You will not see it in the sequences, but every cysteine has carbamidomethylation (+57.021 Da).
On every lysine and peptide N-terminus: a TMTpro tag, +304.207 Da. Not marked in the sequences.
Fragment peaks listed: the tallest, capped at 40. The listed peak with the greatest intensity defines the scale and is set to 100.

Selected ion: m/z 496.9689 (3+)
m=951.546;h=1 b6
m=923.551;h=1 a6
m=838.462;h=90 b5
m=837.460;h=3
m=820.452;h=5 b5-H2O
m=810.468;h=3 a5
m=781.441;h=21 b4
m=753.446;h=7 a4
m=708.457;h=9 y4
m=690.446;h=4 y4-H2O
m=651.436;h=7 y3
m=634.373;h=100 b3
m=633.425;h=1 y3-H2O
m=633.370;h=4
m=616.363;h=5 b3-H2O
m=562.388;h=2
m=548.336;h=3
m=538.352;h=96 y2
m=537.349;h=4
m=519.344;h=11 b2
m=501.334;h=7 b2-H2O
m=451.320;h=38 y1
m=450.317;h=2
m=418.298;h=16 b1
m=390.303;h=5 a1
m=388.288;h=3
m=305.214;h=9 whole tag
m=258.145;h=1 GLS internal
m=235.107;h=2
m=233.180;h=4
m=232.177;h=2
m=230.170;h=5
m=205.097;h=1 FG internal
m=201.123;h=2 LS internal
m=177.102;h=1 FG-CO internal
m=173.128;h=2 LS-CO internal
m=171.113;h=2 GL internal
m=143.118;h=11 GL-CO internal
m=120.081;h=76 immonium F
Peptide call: ITDFGLSK, uncertain / LTDFGLSK, uncertain
Precursor neutral mass: 1487.885 Da

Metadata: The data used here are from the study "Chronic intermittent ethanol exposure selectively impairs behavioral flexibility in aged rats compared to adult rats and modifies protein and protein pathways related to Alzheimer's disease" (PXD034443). Derived from Rattus norvegicus. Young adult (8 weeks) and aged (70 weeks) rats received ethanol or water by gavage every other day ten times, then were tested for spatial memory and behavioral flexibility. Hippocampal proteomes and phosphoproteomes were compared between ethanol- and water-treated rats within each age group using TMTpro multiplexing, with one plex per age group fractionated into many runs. Conditions of this sample: material: hippocampus; time: aged (70 weeks old at start); tmt mix: ethanol gavage and water gavage rats; fraction: 14. Digestion of the proteins employed trypsin. The spectra were recorded on Q Exactive HF.